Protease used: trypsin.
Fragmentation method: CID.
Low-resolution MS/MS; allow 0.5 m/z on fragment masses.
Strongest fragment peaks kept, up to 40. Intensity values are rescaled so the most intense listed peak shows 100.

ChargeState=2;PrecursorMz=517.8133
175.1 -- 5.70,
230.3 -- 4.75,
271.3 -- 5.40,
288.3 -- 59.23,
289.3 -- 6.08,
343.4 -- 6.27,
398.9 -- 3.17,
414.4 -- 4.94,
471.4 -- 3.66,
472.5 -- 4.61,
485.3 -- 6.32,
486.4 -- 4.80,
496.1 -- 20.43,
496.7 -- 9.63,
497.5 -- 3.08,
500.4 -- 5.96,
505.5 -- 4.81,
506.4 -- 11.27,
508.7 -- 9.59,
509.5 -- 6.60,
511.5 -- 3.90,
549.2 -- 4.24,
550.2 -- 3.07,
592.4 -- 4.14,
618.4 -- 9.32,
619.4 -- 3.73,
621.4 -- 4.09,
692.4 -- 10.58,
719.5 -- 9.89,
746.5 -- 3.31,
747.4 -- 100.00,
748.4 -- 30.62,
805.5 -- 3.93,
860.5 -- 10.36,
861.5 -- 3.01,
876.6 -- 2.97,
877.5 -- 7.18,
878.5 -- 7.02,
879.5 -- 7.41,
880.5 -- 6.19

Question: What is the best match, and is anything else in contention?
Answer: [+229.1629]-LAGFELR, fairly confident, 95%

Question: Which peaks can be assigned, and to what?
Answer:
y(1)	175.1
y(2)-NH3	271.3
y(2)	288.3
b(1)	343.4
b(2)	414.4
b(3)	471.4
precursor-H2O++	508.7
b(4)	618.4
b(4) isotope	619.4
y(5)	621.4
y(6)	692.4
a(5)	719.5
b(5)	747.4
b(5) isotope	748.4
b(6)	860.5
b(6) isotope	861.5

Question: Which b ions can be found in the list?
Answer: b1, b2, b3, b4, b5 and b6.

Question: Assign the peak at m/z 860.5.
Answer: Ion b(6) is the peak at m/z 860.5: the first 6 residues (LAGFEL), charge 1+.

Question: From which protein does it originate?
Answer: Mixed lineage kinase domain-like protein (MLKL, Q8NB16), residues 347 to 353.